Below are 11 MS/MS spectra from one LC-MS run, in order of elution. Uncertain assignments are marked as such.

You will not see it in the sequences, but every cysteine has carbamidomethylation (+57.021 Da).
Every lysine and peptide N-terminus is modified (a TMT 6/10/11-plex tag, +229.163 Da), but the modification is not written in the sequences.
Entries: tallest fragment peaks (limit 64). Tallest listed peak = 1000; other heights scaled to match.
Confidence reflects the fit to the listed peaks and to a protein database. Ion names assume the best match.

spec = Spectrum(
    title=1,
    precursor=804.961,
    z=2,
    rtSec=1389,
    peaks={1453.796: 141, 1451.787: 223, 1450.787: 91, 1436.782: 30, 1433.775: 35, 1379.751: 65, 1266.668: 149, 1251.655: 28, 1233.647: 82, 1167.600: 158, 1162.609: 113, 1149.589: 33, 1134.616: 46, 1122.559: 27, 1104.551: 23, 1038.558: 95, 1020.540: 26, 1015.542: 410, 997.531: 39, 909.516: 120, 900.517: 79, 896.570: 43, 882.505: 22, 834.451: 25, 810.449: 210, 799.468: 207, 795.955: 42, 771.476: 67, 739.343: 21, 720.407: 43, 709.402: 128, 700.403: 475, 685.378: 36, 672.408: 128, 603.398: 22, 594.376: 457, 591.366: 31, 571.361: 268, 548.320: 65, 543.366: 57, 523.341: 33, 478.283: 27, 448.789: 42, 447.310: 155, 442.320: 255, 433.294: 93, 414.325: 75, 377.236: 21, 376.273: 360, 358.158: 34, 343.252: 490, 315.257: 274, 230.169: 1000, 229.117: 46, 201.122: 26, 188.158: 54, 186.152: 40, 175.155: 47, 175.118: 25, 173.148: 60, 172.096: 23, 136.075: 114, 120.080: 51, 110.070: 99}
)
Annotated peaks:
m/z 376.273: y1
m/z 447.310: y2
m/z 594.376: y3
m/z 709.402: y4
m/z 810.449: y5
m/z 909.516: y6
m/z 1038.558: y7
m/z 1167.600: y8
m/z 1266.668: y9
m/z 343.252: b1
m/z 442.320: b2
m/z 571.361: b3
m/z 700.403: b4
m/z 799.468: b5
m/z 900.517: b6
m/z 1015.542: b7
m/z 1162.609: b8
m/z 1233.647: b9
m/z 1020.540: y7-H2O
m/z 1149.589: y8-H2O
m/z 882.505: b6-H2O
m/z 997.531: b7-H2O
m/z 315.257: a1
m/z 414.325: a2
m/z 543.366: a3
m/z 672.408: a4
m/z 771.476: a5
m/z 1134.616: a8
m/z 795.955: p-H2O^2
m/z 201.122: int. VT
m/z 229.117: int. VQ(deam)
m/z 358.158: int. VQ(deam)E
m/z 120.080: imm F
m/z 230.169: tag ion
ID: LVQ(deam)EVTDFAK - 0.99

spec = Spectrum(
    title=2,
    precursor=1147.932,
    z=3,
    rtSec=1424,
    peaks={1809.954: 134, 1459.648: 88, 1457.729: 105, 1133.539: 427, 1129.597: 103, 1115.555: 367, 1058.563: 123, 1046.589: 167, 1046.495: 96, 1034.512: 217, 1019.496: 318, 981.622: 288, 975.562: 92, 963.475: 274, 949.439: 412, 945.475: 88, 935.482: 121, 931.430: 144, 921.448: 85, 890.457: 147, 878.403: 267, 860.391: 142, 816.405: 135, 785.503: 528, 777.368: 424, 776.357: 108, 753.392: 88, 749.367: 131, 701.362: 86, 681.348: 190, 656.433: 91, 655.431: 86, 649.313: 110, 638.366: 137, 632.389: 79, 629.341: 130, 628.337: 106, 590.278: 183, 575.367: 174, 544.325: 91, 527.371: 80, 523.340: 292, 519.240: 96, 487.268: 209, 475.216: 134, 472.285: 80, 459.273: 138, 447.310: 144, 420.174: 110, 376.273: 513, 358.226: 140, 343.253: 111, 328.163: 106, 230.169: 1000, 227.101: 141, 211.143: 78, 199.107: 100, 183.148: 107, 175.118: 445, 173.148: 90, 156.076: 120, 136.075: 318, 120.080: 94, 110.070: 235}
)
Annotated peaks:
m/z 376.273: y1
m/z 447.310: y2
m/z 575.367: y3
m/z 785.503: y5
m/z 981.622: y7
m/z 649.313: b4
m/z 777.368: b5
m/z 890.457: b6
m/z 1019.496: b7
m/z 1133.539: b8
m/z 475.216: int. EPTF
m/z 120.080: imm F
m/z 230.169: tag ion
ID: STCAQLENPSVETLPEPTFEPVPIQAK selected as M+1 - 0.90

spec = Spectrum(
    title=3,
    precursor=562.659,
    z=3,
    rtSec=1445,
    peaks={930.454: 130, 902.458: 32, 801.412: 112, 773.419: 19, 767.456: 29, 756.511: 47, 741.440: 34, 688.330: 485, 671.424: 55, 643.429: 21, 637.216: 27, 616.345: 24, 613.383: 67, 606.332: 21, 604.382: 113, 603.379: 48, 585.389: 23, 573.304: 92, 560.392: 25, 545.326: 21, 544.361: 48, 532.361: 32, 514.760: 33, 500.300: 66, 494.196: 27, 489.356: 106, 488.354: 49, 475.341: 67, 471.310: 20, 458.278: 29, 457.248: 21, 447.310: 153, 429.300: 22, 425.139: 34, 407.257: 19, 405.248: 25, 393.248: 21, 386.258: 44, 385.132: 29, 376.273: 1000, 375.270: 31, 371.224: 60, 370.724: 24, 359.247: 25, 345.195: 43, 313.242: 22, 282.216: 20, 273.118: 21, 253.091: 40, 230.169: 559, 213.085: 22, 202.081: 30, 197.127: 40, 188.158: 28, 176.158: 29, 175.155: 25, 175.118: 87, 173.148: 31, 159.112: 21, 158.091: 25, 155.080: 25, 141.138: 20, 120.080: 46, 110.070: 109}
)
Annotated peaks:
m/z 376.273: y1
m/z 447.310: y2
m/z 560.392: y3
m/z 643.429: y4
m/z 756.511: y5
m/z 345.195: b1
m/z 458.278: b2
m/z 573.304: b3
m/z 688.330: b4
m/z 801.412: b5
m/z 930.454: b6
m/z 359.247: y1-NH3
m/z 429.300: y2-H2O
m/z 606.332: y9-NH3^2
m/z 773.419: a5
m/z 902.458: a6
m/z 197.127: int. LT(-h2o)
m/z 230.169: tag ion
ID: DIDDLELT(-h2o)LAK - 0.90

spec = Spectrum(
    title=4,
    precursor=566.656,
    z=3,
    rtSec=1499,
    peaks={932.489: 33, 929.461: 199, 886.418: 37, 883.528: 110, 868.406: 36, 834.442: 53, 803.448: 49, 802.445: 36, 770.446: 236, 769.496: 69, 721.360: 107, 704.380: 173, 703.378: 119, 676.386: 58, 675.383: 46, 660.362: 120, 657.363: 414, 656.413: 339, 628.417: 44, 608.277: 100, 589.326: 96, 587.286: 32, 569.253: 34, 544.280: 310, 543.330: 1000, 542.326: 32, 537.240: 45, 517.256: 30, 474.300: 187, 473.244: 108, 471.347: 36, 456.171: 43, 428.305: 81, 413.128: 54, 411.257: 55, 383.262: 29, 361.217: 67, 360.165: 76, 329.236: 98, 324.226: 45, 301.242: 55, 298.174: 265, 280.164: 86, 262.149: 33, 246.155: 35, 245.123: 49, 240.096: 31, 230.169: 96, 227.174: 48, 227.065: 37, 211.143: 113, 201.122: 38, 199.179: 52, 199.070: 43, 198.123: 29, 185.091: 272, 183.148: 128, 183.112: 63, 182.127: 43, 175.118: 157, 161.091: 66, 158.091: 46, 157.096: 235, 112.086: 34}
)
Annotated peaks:
m/z 175.118: y1
m/z 262.149: y2
m/z 361.217: y3
m/z 474.300: y4
m/z 589.326: y5
m/z 660.362: y6
m/z 929.461: y9
m/z 329.236: b1
m/z 428.305: b2
m/z 543.330: b3
m/z 656.413: b4
m/z 769.496: b5
m/z 158.091: y1-NH3
m/z 245.123: y2-NH3
m/z 301.242: a1
m/z 628.417: a4
m/z 112.086: imm R-NH3
m/z 230.169: tag ion
ID: VVDLLAT(-h2o)DADIVSR - 0.60; alternatively VVDLLATD(-h2o)ADIVSR - 0.25
The peaks do not settle the modification site.

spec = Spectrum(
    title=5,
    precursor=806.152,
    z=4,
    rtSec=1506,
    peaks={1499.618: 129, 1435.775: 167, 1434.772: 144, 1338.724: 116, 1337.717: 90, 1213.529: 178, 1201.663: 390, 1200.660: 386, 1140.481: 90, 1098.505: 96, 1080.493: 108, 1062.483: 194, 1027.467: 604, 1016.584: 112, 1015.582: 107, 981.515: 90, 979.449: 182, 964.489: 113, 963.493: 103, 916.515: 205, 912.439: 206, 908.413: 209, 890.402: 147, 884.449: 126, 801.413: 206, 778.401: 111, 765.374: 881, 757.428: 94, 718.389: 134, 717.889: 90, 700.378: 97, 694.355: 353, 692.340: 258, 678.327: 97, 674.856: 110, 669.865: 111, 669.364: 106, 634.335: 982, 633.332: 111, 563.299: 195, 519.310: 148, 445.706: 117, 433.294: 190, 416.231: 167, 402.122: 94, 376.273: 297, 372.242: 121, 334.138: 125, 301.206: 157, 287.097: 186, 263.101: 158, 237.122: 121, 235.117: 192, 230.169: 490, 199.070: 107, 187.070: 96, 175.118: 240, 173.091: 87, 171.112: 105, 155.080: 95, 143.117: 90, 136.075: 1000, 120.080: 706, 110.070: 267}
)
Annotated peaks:
m/z 175.118: y1
m/z 916.515: y9
m/z 1015.582: y10
m/z 1200.660: y12
m/z 1337.717: y13
m/z 669.364: y13^2
m/z 1434.772: y14
m/z 717.889: y14^2
m/z 301.206: b1
m/z 416.231: b2
m/z 563.299: b3
m/z 692.340: b4
m/z 908.413: b6
m/z 979.449: b7
m/z 1080.493: b8
m/z 890.402: b6-H2O
m/z 1062.483: b8-H2O
m/z 110.070: imm H
m/z 120.080: imm F
m/z 136.075: imm Y
m/z 230.169: tag ion
m/z 669.865: y13^2 M+1
m/z 718.389: y14^2 M+1
m/z 1016.584: y10 M+1
m/z 1201.663: y12 M+1
m/z 1338.724: y13 M+1
m/z 1435.775: y14 M+1
ID: ADFEDTATYSAVATNPHGQVSTNAAVVVR selected as M+1 - 0.90

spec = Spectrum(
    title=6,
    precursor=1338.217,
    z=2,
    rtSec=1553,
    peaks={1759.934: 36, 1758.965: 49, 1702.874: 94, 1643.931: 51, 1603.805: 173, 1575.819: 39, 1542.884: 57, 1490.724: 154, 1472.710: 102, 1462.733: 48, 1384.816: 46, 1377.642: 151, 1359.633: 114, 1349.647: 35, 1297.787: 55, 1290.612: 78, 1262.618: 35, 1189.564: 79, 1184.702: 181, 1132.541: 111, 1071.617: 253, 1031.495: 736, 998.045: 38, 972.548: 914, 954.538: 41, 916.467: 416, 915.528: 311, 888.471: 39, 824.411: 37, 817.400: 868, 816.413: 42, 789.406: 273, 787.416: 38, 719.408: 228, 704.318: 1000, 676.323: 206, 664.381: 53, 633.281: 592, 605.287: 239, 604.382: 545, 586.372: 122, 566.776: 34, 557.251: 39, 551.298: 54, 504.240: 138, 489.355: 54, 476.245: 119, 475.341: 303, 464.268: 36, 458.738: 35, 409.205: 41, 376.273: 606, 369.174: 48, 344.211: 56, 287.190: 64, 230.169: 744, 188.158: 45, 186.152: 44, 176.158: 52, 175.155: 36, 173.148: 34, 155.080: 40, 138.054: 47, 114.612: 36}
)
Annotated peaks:
m/z 376.273: y1
m/z 475.341: y2
m/z 604.382: y3
m/z 719.408: y4
m/z 915.528: y6
m/z 972.548: y7
m/z 1071.617: y8
m/z 1184.702: y9
m/z 1297.787: y10
m/z 1384.816: y11
m/z 1542.884: y13
m/z 1643.931: y14
m/z 1758.965: y15
m/z 287.190: b1
m/z 344.211: b2
m/z 504.240: b3
m/z 633.281: b4
m/z 704.318: b5
m/z 817.400: b6
m/z 916.467: b7
m/z 1031.495: b8
m/z 1132.541: b9
m/z 1189.564: b10
m/z 1290.612: b11
m/z 1377.642: b12
m/z 1490.724: b13
m/z 1603.805: b14
m/z 1702.874: b15
m/z 586.372: y3-H2O
m/z 954.538: y7-H2O
m/z 1359.633: b12-H2O
m/z 1472.710: b13-H2O
m/z 476.245: a3
m/z 605.287: a4
m/z 676.323: a5
m/z 789.406: a6
m/z 888.471: a7
m/z 1262.618: a11
m/z 1349.647: a12
m/z 1462.733: a13
m/z 1575.819: a14
m/z 155.080: int. GP
m/z 369.174: int. GPVD
m/z 230.169: tag ion
ID: GGCEAIVDTGTSLLVGPVDEVK selected as M+1 - 0.99

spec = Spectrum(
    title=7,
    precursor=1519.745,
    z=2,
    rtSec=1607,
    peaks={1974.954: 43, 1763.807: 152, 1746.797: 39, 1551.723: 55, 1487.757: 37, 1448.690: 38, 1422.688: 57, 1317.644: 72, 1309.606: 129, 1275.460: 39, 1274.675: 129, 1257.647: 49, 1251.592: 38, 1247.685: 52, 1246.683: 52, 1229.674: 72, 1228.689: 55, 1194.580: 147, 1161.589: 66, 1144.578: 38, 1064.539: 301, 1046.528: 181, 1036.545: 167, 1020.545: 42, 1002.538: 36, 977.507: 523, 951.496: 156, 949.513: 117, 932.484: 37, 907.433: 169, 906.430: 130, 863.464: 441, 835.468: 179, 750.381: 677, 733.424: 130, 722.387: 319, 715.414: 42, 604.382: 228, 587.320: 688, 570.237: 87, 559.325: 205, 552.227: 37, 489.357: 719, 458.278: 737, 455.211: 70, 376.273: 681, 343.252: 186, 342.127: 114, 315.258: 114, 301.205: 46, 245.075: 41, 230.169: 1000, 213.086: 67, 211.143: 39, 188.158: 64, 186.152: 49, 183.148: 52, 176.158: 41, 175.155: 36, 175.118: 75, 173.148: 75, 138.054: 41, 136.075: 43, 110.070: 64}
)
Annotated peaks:
m/z 376.273: y1
m/z 489.357: y2
m/z 604.382: y3
m/z 733.424: y4
m/z 951.496: y6
m/z 1194.580: y8
m/z 1309.606: y9
m/z 1422.688: y10
m/z 1551.723: y11
m/z 1763.807: y13
m/z 343.252: b1
m/z 458.278: b2
m/z 587.320: b3
m/z 750.381: b4
m/z 863.464: b5
m/z 977.507: b6
m/z 1064.539: b7
m/z 1161.589: b8
m/z 1274.675: b9
m/z 715.414: y4-H2O
m/z 1746.797: y13-NH3
m/z 1046.528: b7-H2O
m/z 1257.647: b9-NH3
m/z 315.258: a1
m/z 559.325: a3
m/z 722.387: a4
m/z 835.468: a5
m/z 949.513: a6
m/z 1036.545: a7
m/z 1246.683: a9
m/z 183.148: int. PL-CO
m/z 211.143: int. PL
m/z 213.086: int. PD
m/z 245.075: int. DE
m/z 342.127: int. PDE
m/z 455.211: int. LPDE
m/z 570.237: int. PDEID
m/z 136.075: imm Y
m/z 230.169: tag ion
m/z 1247.685: a9 M+1
ID: LDEYLNSPLPDEIDENSMEDIK selected as M+1 - 0.99

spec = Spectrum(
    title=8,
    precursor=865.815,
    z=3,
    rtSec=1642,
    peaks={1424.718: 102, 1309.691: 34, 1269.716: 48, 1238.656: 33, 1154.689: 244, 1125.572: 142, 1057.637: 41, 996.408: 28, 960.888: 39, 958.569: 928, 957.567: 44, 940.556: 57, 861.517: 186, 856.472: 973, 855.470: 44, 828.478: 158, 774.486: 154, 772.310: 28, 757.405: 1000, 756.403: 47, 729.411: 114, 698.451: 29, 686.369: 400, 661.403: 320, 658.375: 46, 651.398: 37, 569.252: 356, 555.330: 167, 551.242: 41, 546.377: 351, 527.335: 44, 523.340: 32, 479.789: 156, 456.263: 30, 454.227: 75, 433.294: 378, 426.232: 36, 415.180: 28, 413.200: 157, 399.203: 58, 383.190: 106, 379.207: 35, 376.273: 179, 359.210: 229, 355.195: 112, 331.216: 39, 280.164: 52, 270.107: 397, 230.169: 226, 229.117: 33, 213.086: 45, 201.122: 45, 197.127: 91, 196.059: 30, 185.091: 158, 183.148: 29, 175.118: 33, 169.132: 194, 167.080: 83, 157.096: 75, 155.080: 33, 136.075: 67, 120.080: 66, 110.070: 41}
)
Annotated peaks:
m/z 376.273: y1
m/z 433.294: y2
m/z 546.377: y3
m/z 661.403: y4
m/z 774.486: y5
m/z 861.517: y6
m/z 958.569: y7
m/z 479.789: y7^2
m/z 1057.637: y8
m/z 1154.689: y9
m/z 359.210: b1
m/z 456.263: b2
m/z 555.330: b3
m/z 686.369: b4
m/z 757.405: b5
m/z 856.472: b6
m/z 1125.572: b9
m/z 1238.656: b10
m/z 1309.691: b11
m/z 940.556: y7-H2O
m/z 331.216: a1
m/z 527.335: a3
m/z 658.375: a4
m/z 729.411: a5
m/z 828.478: a6
m/z 155.080: int. PG
m/z 157.096: int. PS-CO
m/z 167.080: int. PS-H2O
m/z 169.132: int. PV-CO
m/z 185.091: int. PS
m/z 197.127: int. PV
m/z 201.122: int. SL
m/z 229.117: int. DL
m/z 270.107: int. PGD
m/z 383.190: int. PGDL
m/z 399.203: int. PVMA
m/z 413.200: int. PSLD
m/z 454.227: int. PGDLA
m/z 230.169: tag ion
ID: EPVMAVPGDLAEPVPSLDLGK selected as M+3 - 0.99

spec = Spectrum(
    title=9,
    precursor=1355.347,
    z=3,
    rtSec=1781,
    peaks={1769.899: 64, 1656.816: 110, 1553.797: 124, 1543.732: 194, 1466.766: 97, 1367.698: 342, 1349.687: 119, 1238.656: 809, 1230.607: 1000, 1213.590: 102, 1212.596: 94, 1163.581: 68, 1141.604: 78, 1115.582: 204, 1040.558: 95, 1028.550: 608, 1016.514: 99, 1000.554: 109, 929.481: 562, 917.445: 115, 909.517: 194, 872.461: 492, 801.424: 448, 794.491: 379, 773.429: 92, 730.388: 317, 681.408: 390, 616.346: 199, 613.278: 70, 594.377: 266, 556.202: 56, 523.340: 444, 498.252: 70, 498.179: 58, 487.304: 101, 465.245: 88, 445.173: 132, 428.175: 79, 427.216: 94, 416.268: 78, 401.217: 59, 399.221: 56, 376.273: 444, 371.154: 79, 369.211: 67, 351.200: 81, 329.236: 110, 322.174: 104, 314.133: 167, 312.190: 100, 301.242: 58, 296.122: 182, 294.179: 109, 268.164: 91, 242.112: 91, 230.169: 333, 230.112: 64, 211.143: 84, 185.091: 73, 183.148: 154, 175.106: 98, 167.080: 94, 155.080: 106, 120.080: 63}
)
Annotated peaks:
m/z 376.273: y1
m/z 523.340: y2
m/z 594.377: y3
m/z 681.408: y4
m/z 794.491: y5
m/z 909.517: y6
m/z 1040.558: y7
m/z 1141.604: y8
m/z 1238.656: y9
m/z 1367.698: y10
m/z 1466.766: y11
m/z 1553.797: y12
m/z 329.236: b1
m/z 416.268: b2
m/z 487.304: b3
m/z 616.346: b4
m/z 730.388: b5
m/z 801.424: b6
m/z 872.461: b7
m/z 929.481: b8
m/z 1028.550: b9
m/z 1115.582: b10
m/z 1230.607: b11
m/z 1543.732: b14
m/z 1656.816: b15
m/z 1769.899: b16
m/z 1349.687: y10-H2O
m/z 1212.596: b11-H2O
m/z 1213.590: b11-NH3
m/z 301.242: a1
m/z 773.429: a6
m/z 1000.554: a9
m/z 155.080: int. GP
m/z 167.080: int. PS-H2O
m/z 183.148: int. PL-CO
m/z 185.091: int. PS
m/z 211.143: int. PL
m/z 268.164: int. LGP
m/z 294.179: int. PLT-H2O
m/z 296.122: int. PSE-H2O
m/z 312.190: int. PLT
m/z 314.133: int. PSE
m/z 369.211: int. GPLT
m/z 427.216: int. PSEI
m/z 445.173: int. PTMD
m/z 498.252: int. PLTAD
m/z 613.278: int. PLTADD
m/z 120.080: imm F
m/z 230.169: tag ion
ID: VSAENAAGVSDPSEILGPLTADDASVEPTMDLSAFK selected as M+1 - 0.99

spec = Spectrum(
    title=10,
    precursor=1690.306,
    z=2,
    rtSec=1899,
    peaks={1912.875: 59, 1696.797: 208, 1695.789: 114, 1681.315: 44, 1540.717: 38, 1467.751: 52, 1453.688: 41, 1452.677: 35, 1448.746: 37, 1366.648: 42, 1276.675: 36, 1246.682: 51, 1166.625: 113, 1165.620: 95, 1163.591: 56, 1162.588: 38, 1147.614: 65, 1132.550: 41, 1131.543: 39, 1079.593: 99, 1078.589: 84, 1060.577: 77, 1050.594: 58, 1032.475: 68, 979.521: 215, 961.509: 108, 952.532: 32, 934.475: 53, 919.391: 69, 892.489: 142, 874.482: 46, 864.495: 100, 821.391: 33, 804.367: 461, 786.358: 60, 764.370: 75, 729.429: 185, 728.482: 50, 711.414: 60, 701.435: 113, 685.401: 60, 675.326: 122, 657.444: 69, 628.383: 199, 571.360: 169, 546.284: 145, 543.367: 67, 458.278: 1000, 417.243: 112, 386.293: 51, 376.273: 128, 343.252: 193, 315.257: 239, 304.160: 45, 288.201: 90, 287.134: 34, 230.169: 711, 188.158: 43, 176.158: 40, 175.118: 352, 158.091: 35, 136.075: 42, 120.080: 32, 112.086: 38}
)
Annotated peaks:
m/z 175.118: y1
m/z 304.160: y2
m/z 417.243: y3
m/z 546.284: y4
m/z 675.326: y5
m/z 804.367: y6
m/z 919.391: y7
m/z 1032.475: y8
m/z 1131.543: y9
m/z 1452.677: y12
m/z 1695.789: y15
m/z 343.252: b1
m/z 458.278: b2
m/z 571.360: b3
m/z 628.383: b4
m/z 729.429: b5
m/z 892.489: b6
m/z 979.521: b7
m/z 1078.589: b8
m/z 1165.620: b9
m/z 158.091: y1-NH3
m/z 287.134: y2-NH3
m/z 786.358: y6-H2O
m/z 711.414: b5-H2O
m/z 874.482: b6-H2O
m/z 961.509: b7-H2O
m/z 1060.577: b8-H2O
m/z 1147.614: b9-H2O
m/z 1246.682: b10-H2O
m/z 1448.746: b12-H2O
m/z 315.257: a1
m/z 543.367: a3
m/z 701.435: a5
m/z 864.495: a6
m/z 1050.594: a8
m/z 112.086: imm R-NH3
m/z 120.080: imm F
m/z 136.075: imm Y
m/z 230.169: tag ion
m/z 1079.593: b8 M+1
m/z 1132.550: y9 M+1
m/z 1166.625: b9 M+1
m/z 1453.688: y12 M+1
m/z 1696.797: y15 M+1
ID: IDIGTYSVSVSDTDGVSSSFVLDEEELER selected as M+2 - 0.99

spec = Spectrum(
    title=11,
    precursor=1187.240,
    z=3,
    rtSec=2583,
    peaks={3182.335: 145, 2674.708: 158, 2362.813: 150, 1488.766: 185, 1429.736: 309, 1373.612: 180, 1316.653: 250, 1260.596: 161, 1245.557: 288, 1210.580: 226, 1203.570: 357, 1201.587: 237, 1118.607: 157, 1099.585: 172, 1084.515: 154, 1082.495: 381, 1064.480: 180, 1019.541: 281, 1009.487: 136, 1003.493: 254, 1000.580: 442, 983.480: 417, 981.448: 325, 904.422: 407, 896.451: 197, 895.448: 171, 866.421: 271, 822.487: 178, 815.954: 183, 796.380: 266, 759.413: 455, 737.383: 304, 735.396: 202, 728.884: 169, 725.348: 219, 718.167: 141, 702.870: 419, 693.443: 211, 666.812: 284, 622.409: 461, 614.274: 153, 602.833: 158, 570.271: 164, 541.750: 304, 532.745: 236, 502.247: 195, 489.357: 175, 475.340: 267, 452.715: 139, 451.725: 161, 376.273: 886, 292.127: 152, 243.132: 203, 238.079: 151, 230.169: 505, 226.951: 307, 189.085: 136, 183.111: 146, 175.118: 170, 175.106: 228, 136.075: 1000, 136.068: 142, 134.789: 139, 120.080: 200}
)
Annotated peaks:
m/z 376.273: y1
m/z 896.451: y5
m/z 983.480: y6
m/z 1210.580: y20^2
m/z 725.348: b4
m/z 796.380: b5
m/z 895.448: b6
m/z 1009.487: b7
m/z 1201.587: y20-H2O^2
m/z 120.080: imm F
m/z 136.075: imm Y
m/z 230.169: tag ion
ID: FTCSAVNEAGTVSTSCYLAVQVSEEFDK selected as M+2 - 0.90

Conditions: They suggest casein labelled with tandem mass tags (TMT) and measured in four runs, possibly as a method or standard test. The peptides result from digestion with trypsin. Ions fragmented via HCD.